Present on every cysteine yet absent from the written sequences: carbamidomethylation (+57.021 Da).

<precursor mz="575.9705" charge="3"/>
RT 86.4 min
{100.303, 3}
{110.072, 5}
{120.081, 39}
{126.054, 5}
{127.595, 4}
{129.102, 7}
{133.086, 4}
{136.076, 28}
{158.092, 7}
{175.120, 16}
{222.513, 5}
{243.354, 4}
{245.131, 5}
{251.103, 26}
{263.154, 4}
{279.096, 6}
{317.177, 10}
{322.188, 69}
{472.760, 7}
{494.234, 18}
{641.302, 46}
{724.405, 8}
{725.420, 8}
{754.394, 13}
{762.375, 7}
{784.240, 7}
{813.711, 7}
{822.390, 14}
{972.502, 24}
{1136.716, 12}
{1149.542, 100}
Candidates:
- DYVLRDPLLFGDFR - 99%
Modifications: none; Monoisotopic mass: 1724.8886 Da; Cleavages seen: 7 of 13; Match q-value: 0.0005
Ion assignments: y1 at 175.120; y2 at 322.188; y4 at 494.234; y5 at 641.302; y6 at 754.394; y12^2+ at 724.405; b2 at 279.096; b6 at 762.375; b8 at 972.502; y1-NH3 at 158.092; a2 at 251.103; F immonium at 120.081; Y immonium at 136.076

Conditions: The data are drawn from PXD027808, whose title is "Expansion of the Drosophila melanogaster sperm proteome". This one is from Drosophila melanogaster. The digesting enzyme was trypsin. Source instrument: Q Exactive.